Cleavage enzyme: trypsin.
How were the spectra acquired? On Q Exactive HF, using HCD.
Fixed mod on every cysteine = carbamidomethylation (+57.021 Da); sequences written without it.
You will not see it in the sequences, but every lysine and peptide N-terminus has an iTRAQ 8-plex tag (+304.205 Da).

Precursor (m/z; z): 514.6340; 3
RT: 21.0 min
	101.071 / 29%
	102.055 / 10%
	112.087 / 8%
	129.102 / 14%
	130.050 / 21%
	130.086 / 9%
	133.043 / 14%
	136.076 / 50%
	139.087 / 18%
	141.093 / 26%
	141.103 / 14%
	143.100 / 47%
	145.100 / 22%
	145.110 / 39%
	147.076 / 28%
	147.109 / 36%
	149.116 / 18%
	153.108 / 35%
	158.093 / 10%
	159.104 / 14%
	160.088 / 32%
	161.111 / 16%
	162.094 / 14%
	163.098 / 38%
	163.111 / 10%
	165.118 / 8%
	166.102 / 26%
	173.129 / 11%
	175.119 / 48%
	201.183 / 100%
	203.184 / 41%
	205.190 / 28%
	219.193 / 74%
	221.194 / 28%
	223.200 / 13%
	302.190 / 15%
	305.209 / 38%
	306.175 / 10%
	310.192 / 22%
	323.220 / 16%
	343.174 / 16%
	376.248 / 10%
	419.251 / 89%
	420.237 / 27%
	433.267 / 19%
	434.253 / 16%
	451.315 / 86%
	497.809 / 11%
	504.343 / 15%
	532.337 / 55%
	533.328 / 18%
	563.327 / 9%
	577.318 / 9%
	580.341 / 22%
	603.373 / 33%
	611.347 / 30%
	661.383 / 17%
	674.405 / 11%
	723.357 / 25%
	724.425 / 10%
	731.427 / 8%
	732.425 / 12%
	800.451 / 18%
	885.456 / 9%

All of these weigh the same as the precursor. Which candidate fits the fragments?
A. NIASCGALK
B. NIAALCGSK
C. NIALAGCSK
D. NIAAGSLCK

The answer is NIAAGSLCK, option D. The number of matched b and y ions is 4 for A, 5 for B, 4 for C and 9 for D.

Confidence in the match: 0.99
Matched peaks: [(419.25, "b1+"), (451.32, "y1+"), (532.34, "b2+"), (305.21, "tag ion"), (603.37, "b3+"), (611.35, "y2+"), (800.45, "b6-H2O+"), (504.34, "a2+"), (133.04, "immonium C(cam)"), (674.41, "b4+"), (306.18, "y2++"), (724.43, "y3+"), (731.43, "b5+")]